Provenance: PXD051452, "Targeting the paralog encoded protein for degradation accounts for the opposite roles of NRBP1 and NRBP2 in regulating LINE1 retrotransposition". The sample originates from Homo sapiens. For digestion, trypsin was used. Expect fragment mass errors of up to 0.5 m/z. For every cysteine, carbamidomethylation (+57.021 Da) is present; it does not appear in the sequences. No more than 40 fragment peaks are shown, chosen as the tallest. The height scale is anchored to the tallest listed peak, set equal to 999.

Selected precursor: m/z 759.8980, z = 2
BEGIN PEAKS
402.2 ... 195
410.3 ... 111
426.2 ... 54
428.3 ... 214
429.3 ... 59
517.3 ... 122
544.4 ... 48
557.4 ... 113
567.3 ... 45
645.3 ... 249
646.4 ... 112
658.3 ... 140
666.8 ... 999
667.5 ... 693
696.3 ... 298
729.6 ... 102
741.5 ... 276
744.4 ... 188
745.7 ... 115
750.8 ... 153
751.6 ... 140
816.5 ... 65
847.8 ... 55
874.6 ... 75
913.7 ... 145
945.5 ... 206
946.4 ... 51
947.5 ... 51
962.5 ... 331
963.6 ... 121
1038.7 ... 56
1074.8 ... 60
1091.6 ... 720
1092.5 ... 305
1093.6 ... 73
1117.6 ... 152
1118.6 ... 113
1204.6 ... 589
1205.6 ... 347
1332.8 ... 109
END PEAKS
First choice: SVKLEW[Dioxidation]VQDNIR 90%
Formula: C66H107N19O22
Theoretical neutral mass: 1517.7838 Da
Bonds covered: 8 of 11
Organism: Homo sapiens
Neutral mass: 1517.781 Da
Residues the ladder does not order: S1-V2, N10-R12
Peak labels: y3 (402.2) | y4 (517.3) | y5 (645.3) | y6 (744.4) | y7 (962.5) | y8 (1091.6) | y9 (1204.6) | y10 (1332.8) | y10(2+) (666.8) | b4 (428.3) | b5 (557.4) | b7 (874.6) | b9 (1117.6) | y7-NH3 (945.5) | b4-H2O (410.3) | precursor-H2O(2+) (750.8) | b4 isotope (429.3) | y5 isotope (646.4) | y7-NH3 isotope (946.4) | y7 isotope (963.6) | y8 isotope (1092.5) | b9 isotope (1118.6) | y9 isotope (1205.6)